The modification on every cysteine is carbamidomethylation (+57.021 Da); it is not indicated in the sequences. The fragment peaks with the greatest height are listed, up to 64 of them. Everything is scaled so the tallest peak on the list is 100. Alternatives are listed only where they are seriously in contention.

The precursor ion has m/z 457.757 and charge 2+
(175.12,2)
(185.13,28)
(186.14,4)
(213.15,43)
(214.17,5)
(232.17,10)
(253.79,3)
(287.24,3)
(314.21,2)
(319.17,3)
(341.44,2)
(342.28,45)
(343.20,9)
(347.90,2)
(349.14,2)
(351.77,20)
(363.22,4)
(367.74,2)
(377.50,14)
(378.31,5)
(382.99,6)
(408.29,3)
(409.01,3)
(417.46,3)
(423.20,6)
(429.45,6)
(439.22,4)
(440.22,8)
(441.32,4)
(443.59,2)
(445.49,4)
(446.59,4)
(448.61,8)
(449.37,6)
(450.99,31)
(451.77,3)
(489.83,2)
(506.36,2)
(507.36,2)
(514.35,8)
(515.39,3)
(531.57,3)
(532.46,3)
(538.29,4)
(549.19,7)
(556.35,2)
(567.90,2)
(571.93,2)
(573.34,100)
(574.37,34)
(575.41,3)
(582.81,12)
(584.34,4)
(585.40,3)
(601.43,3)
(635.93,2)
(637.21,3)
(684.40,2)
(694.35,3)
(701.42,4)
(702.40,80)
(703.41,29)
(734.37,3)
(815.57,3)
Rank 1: VLEPLMGR
Est. probability: 0.99
Mods: none
Elemental formula: C40H71N11O11S
Calculated monoisotopic mass: 913.5055 Da
Intensity explained: 64%
Protein match: Translation initiation factor IF-2, chloroplastic (CHLRE_07g341850v5, A0A2K3DKN2)
Location: 302-309
Organism: Chlamydomonas reinhardtii
Explained peaks: 175.12 is y1, 232.17 is y2, 363.22 is y3, 573.34 is y5, 702.40 is y6, 351.77 is y6(2+), 815.57 is y7, 213.15 is b2, 342.28 is b3, 439.22 is b4, 556.35 is y5-NH3, 684.40 is y6-H2O, 185.13 is a2, 314.21 is a3, 574.37 is y5 M+1, 703.41 is y6 M+1

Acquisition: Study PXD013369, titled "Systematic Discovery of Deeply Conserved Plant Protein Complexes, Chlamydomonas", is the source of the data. The analysed material came from Chlamydomonas reinhardtii. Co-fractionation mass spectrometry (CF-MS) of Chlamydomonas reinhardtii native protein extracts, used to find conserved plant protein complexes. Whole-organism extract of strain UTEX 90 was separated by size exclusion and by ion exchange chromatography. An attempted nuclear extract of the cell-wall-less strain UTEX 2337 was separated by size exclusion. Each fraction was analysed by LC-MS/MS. The sample: run type: fraction series; strain: UTEX 2337 (cell wall-less); material: whole cells; extract: nuclear extract (CelLytic PN kit); method: size exclusion fractionation (BioSep-SEC-s4000), Orbitrap Fusion; fraction: 34. Digestion of the proteins employed trypsin. Fragment tolerance: 0.5 m/z.